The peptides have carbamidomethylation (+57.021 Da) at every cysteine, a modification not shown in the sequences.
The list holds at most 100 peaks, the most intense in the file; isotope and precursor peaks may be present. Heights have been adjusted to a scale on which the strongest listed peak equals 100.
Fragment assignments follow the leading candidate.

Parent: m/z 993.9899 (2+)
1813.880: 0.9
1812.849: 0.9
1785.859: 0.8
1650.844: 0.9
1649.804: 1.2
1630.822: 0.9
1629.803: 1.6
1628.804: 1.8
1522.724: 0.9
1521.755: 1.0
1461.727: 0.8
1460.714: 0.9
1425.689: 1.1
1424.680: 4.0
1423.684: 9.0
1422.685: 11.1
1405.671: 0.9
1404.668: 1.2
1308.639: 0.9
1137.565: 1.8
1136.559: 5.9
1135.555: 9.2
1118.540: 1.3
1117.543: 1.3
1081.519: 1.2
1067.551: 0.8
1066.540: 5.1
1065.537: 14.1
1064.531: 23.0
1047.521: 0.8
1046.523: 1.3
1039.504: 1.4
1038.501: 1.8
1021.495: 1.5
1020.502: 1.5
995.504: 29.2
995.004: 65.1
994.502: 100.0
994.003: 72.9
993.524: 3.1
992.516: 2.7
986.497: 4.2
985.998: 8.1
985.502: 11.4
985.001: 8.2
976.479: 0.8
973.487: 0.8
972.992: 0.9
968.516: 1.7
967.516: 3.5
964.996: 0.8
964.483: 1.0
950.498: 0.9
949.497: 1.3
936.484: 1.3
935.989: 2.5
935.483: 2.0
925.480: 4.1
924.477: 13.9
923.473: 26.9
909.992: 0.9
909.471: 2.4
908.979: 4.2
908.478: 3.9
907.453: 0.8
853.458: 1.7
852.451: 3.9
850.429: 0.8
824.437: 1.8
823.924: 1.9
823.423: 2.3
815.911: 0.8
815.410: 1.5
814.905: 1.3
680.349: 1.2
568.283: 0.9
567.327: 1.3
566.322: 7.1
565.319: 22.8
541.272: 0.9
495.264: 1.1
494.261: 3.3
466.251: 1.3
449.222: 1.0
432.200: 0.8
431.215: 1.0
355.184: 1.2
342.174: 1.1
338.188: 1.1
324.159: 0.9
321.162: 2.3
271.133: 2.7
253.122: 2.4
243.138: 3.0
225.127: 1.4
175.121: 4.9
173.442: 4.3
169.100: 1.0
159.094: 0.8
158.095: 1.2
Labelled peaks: none
Best match: no confident match
Precursor neutral mass: 1985.965 Da

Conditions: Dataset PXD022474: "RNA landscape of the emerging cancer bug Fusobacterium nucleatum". The biological material was derived from Fusobacterium nucleatum subsp. nucleatum ATCC 23726. Sample details: strain: ATCC 23726. Peptides were produced with trypsin as the protease. Fragmentation by HCD; spectra measured on Orbitrap Fusion.